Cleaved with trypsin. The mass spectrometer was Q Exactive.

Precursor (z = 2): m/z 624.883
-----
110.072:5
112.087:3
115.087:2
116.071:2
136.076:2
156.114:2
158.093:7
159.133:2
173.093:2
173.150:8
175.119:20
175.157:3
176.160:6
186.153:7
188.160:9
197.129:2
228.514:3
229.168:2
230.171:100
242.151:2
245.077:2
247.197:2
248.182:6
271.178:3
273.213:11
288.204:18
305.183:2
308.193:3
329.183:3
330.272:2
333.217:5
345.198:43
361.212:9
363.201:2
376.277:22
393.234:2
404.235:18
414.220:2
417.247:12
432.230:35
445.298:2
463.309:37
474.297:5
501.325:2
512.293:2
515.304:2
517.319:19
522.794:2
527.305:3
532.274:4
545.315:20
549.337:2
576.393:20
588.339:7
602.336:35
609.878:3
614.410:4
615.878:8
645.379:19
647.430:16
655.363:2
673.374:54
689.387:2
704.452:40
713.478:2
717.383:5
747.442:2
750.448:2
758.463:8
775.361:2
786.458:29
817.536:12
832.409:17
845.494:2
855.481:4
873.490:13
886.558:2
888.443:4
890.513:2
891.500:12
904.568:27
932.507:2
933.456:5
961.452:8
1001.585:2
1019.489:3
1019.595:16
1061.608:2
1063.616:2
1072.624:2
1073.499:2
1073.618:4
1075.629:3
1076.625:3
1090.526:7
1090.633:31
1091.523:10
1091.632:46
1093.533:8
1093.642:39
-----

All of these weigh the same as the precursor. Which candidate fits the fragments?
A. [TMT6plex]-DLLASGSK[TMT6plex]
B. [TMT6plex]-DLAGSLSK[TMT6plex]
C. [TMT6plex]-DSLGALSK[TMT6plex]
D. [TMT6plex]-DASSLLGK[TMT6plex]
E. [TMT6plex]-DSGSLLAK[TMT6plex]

The answer is C, [TMT6plex]-DSLGALSK[TMT6plex]. How many b and y ions does each candidate match? 6 for A, 8 for B, 14 for C, 4 for D and 6 for E.

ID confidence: very high
Ions assigned: 230.171: whole tag, 242.151: internal-LGA, 329.183: internal-SLGA, 345.198: b1+, 376.277: y1+, 404.235: a2+, 414.220: b2-H2O+, 432.230: b2+, 445.298: y2-H2O+, 463.309: y2+, 517.319: a3+, 527.305: b3-H2O+, 545.315: b3+, 576.393: y3+, 602.336: b4+, 615.878: parent-H2O++, 645.379: a5+, 647.430: y4+, 655.363: b5-H2O+, 673.374: b5+, 704.452: y5+, 758.463: a6+, 786.458: b6+, 817.536: y6+, 845.494: a7+, 855.481: b7-H2O+, 873.490: b7+, 886.558: y7-H2O+, 904.568: y7+